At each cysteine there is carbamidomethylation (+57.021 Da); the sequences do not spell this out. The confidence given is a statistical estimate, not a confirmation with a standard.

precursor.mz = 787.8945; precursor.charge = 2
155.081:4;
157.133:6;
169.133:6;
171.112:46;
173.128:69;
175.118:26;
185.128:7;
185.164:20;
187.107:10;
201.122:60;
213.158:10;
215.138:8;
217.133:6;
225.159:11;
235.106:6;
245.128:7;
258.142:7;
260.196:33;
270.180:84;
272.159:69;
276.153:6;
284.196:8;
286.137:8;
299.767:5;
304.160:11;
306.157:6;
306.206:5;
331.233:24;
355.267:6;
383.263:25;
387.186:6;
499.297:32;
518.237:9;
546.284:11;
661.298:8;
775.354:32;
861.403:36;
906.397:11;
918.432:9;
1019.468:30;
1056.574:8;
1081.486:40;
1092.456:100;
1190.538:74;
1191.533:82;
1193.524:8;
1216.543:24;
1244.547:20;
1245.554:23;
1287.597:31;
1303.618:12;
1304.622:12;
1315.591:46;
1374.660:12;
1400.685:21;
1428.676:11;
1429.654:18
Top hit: SLAIGNPADGYYALK and a sodium ion in place of a proton (+21.982 Da), position not fixed by the fragments, highly likely
Fragment matches: 157.133 LA-CO internal, 173.128 a2, 185.128 LA internal, 201.122 b2, 235.106 YA internal, 260.196 y2, 272.159 b3, 331.233 y3, 861.403 b9, 918.432 b10, 1019.468 y9, 1081.486 b11, 1190.538 y11, 1191.533 y11 isotope, 1244.547 b12, 1245.554 b12 isotope, 1287.597 a13, 1303.618 y12, 1304.622 y12 isotope, 1315.591 b13, 1374.660 y13, 1428.676 b14
Likely interfering peptide: AVVIVGEMGGDLEER (2+, m/z 787.40): 171.112 b2, 175.118 y1, 270.180 b3, 304.160 y2, 383.263 b4, 546.284 y4, 775.354 y7, 906.397 y8, 1092.456 y10

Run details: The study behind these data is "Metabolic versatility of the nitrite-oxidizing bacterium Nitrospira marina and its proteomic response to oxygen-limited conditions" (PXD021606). The specimen is from Nitrospira marina Nb-295. The sample: strain: Nb-295; material: cells. Proteolysis was carried out with trypsin. These spectra were measured on Q Exactive.